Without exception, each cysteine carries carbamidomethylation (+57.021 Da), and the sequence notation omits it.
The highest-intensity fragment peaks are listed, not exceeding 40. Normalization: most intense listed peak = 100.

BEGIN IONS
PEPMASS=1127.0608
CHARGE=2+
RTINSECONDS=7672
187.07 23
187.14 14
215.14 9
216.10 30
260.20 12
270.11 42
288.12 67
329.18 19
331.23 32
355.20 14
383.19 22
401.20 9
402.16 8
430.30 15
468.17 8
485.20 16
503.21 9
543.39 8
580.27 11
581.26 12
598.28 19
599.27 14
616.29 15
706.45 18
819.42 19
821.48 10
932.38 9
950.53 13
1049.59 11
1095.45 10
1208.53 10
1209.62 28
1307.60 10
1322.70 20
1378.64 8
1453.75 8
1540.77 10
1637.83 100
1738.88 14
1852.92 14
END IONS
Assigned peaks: b2 = 187.07, int. TI-CO = 187.14, int. TI = 215.14, int. NT = 216.10, y2 = 260.20, b3-H2O = 270.11, b3 = 288.12, int. TIN = 329.18, y3 = 331.23, b4-H2O = 383.19, b4 = 401.20, y4 = 430.30, y5 = 543.39, b6-H2O = 598.28, b6-NH3 = 599.27, b6 = 616.29, y6 = 706.45, y14 2+ = 819.42, y7 = 821.48, y8 = 950.53, y9 = 1049.59, y10 = 1209.62, y11 = 1322.70, y12 = 1453.75, y13 = 1540.77, y14 = 1637.83, y15 = 1738.88, y16 = 1852.92
Match: GETINTPSMLCVEDYLVALK
How sure: 0.99
Theoretical neutral mass: 2252.1069 Da
Precursor error: +0.1 ppm
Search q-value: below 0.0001
Protein match: phosphoserine transaminase (Pden_0813, A1B081)
Location: 241-260
Neutral mass: 2252.107 Da

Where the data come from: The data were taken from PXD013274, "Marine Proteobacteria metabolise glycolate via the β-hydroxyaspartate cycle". Taxonomy: Paracoccus denitrificans PD1222. Sample details: strain: PD1222; material: cells; time: mid-exponential phase; extract: SDS lysate, tryptic peptides (SP3). The proteins were cleaved with trypsin. Recorded on Q Exactive.